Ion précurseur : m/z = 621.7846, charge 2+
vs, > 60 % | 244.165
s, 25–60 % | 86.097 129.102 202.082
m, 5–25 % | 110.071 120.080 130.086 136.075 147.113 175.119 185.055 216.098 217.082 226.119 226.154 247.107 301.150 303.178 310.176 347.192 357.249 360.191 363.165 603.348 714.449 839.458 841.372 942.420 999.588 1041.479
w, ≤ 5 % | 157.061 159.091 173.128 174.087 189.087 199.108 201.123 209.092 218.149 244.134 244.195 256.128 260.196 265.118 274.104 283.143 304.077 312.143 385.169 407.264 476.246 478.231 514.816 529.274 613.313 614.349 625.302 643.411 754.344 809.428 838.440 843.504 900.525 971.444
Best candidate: SNVTTEFMGEK
Match confidence: 0.90
Mods: none
Elemental formula: C52H83N13O20S
Matched intensity: 32%
Bond coverage: 4 of 10
Neutral mass: 1241.555 Da
Order not fixed by the main ion series: S1-N2, T5-E10
Peak assignments: 202.08 is b(2), 129.10 is y(1)-H2O, 942.42 is y(8), 147.11 is y(1), 841.37 is y(7), 130.09 is y(1)-NH3, 120.08 is Imm-F, 1041.48 is y(9), 301.15 is b(3), 185.06 is b(2)-NH3, 283.14 is b(3)-H2O, 385.17 is b(4)-NH3, 174.09 is a(2)

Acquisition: Sampled organism(s): Maribacter sp. MAR_2009_72. Experimental condition: strain: MAR_2009_72 (DSM 29384); material: cells; medium: HaHa_100V with 0.3 g/L casamino acids; treatment: galactose; dose: 2 g/L; time: harvest at OD600 0.25. Protease for the digest: trypsin. Spectra were recorded on Q Exactive HF using HCD fragmentation.